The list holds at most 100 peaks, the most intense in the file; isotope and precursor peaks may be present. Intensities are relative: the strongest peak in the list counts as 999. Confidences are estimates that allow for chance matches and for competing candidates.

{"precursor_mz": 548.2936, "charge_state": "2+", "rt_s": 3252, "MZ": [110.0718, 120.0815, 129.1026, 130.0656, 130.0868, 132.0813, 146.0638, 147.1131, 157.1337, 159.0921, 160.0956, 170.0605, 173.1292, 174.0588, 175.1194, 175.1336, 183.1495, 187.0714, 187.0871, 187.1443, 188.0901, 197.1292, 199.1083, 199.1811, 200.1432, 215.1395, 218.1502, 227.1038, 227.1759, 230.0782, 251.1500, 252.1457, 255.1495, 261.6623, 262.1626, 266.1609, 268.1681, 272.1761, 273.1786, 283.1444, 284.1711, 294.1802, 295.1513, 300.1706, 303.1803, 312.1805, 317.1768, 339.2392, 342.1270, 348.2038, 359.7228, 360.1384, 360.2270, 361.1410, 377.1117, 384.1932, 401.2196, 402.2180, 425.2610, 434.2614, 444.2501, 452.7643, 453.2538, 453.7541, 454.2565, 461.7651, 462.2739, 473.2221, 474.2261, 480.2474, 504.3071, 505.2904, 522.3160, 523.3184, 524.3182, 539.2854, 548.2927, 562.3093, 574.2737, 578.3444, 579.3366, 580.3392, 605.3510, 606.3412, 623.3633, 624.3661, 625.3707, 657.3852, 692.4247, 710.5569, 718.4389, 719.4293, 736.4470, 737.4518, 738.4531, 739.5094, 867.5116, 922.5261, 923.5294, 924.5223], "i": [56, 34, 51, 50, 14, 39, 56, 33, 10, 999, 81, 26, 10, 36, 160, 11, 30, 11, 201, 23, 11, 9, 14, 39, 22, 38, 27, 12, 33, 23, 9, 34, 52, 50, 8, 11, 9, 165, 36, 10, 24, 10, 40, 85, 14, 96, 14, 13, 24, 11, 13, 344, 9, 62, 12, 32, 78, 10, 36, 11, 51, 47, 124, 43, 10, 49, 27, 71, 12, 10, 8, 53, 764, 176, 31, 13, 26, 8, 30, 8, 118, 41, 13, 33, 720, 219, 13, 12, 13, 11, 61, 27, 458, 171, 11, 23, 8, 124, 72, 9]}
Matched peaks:
- y1, 175.1194
- y2, 312.1805
- y3, 425.2610
- y4, 522.3160
- y4^2+, 261.6623
- y5, 623.3633
- y6, 736.4470
- y7, 922.5261
- y7^2+, 461.7651
- b1, 174.0588
- b2, 360.1384
- b3, 473.2221
- b4, 574.2737
- y2-NH3, 295.1513
- y4-H2O, 504.3071
- y4-NH3, 505.2904
- y5-H2O, 605.3510
- y5-NH3, 606.3412
- y5-H2O^2+, 303.1803
- y6-H2O, 718.4389
- y6-NH3, 719.4293
- y6-H2O^2+, 359.7228
- y7-H2O^2+, 452.7643
- y7-NH3^2+, 453.2538
- b2-H2O, 342.1270
- a1, 146.0638
- precursor-H2O^2+, 539.2854
- precursor^2+, 548.2927
- int LT-CO, 187.1443
- int LT-H2O, 197.1292
- int TP, 199.1083
- int LT, 215.1395
- int LH, 251.1500
- int WL-CO, 272.1761
- int WL, 300.1706
- int PLH, 348.2038
- int WLT, 401.2196
- H immonium, 110.0718
- W immonium, 159.0921
- W immonium 13C, 160.0956
- y4^2+ 13C, 262.1626
- int WL-CO 13C, 273.1786
- y6-H2O^2+ 13C, 360.2270
- b2 13C, 361.1410
- y7-NH3^2+ 13C, 453.7541
- y7-NH3^2+ 13C2, 454.2565
- b3 13C, 474.2261
- y4 13C, 523.3184
- y4 13C2, 524.3182
- y5 13C, 624.3661
- y5 13C2, 625.3707
- y6 13C, 737.4518
- y6 13C2, 738.4531
- y7 13C, 923.5294
Proposed sequence: (+42.01)-MWLTPLHR, probability 0.99
Mods: acetylation on the N-terminus | Precursor mass error: +2.9 ppm | Share of listed intensity explained: 82% | Backbone bonds with an ion: 7 of 7 | From protein: Serine/threonine-protein phosphatase 6 regulatory ankyrin repeat subunit B (ANKRD44, Q8N8A2) | Protein positions: 73-80 | Residues the ladder does not order: none

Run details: The biological material was derived from Homo sapiens. Which fragmentation method? HCD.